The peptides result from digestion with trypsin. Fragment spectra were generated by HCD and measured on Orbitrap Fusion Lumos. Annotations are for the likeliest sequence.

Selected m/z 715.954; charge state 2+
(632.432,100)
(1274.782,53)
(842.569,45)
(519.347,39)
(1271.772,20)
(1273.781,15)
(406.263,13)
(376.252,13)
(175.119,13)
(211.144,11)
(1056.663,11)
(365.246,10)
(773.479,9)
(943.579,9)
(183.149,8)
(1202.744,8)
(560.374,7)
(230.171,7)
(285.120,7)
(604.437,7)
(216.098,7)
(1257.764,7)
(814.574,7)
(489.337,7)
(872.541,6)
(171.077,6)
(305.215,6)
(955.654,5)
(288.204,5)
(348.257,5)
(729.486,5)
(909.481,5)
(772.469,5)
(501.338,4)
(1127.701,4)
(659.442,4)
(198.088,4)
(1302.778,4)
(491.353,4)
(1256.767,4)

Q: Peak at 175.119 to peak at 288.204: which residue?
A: The gap is 113.085, which matches leucine or isoleucine (L/I), residue mass 113.084.

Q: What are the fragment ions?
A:
b1 376.252
y1 175.119
b6 773.479
b3 560.374
b2 489.337
cleaved tag 305.215
y2 288.204
a1 348.257
y8 772.469
b4 659.442

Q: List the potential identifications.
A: [+304.2071]-ALAVGGLGSIIR
Probability: 99%
Not ruled out: none close